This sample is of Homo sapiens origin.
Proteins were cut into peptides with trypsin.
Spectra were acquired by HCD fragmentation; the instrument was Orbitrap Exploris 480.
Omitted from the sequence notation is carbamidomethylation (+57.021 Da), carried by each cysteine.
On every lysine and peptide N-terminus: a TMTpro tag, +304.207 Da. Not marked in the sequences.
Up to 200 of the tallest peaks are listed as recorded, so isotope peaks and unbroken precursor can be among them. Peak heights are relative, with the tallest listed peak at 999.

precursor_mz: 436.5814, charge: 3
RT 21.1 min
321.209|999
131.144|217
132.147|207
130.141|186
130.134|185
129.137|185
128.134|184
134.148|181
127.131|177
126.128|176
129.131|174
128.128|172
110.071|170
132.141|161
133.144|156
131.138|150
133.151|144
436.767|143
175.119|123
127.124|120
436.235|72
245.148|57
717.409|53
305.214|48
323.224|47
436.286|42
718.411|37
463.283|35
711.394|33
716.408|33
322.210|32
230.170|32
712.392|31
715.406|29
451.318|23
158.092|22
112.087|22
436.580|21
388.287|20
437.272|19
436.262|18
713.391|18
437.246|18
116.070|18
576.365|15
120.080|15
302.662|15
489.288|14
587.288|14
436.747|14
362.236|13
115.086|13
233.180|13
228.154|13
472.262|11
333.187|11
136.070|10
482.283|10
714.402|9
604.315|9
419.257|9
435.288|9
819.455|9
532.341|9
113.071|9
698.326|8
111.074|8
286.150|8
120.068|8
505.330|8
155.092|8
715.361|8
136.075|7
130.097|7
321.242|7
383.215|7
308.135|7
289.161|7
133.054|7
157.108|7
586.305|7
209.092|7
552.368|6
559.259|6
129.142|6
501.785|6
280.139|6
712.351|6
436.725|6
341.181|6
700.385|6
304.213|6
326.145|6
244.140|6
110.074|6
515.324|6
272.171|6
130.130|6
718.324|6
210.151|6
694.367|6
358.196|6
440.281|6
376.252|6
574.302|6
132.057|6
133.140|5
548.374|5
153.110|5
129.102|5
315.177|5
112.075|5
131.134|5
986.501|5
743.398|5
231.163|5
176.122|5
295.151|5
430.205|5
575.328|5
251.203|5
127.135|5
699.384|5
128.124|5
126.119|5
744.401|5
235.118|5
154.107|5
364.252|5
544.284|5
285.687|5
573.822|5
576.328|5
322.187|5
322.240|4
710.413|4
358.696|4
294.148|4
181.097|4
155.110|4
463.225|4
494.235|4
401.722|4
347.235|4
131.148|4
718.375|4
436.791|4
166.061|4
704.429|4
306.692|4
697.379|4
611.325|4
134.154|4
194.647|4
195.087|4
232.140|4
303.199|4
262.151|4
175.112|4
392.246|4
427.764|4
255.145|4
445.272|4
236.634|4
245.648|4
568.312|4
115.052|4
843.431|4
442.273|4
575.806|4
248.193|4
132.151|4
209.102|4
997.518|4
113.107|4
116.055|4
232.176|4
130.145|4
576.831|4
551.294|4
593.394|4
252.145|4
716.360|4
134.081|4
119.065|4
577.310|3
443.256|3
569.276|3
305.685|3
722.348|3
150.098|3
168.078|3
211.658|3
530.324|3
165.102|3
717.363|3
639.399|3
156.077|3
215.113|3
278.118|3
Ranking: {"GTLQDGTRR": "99%"}
Modifications: only the fixed ones | Monoisotopic mass: 1306.7278 Da | Error: -4.1 ppm | Precursor neutral mass: 1306.722 Da | Residues whose order the peaks leave open: G6-R8
Assigned peaks:
175.119 → y1
489.288 → y4
245.148 → y4++
604.315 → y5
302.662 → y5++
362.236 → b1
463.283 → b2
576.365 → b3
704.429 → b4
819.455 → b5
157.108 → y1-H2O
158.092 → y1-NH3
472.262 → y4-NH3
236.634 → y4-NH3++
586.305 → y5-H2O
587.288 → y5-NH3
294.148 → y5-NH3++
445.272 → b2-H2O
548.374 → a3
436.580 → prec+++
112.087 → Imm-R-NH3
305.214 → intact tag
126.119 → reporter ion
126.128 → reporter ion
127.124 → reporter ion
127.131 → reporter ion
127.135 → reporter ion
128.124 → reporter ion
128.128 → reporter ion
128.134 → reporter ion
129.131 → reporter ion
129.137 → reporter ion
129.142 → reporter ion
130.130 → reporter ion
130.134 → reporter ion
130.141 → reporter ion
130.145 → reporter ion
131.134 → reporter ion
131.138 → reporter ion
131.144 → reporter ion
131.148 → reporter ion
132.141 → reporter ion
132.147 → reporter ion
132.151 → reporter ion
133.140 → reporter ion
133.144 → reporter ion
133.151 → reporter ion
134.148 → reporter ion
134.154 → reporter ion
176.122 → y1 M+1
245.648 → y4++ M+1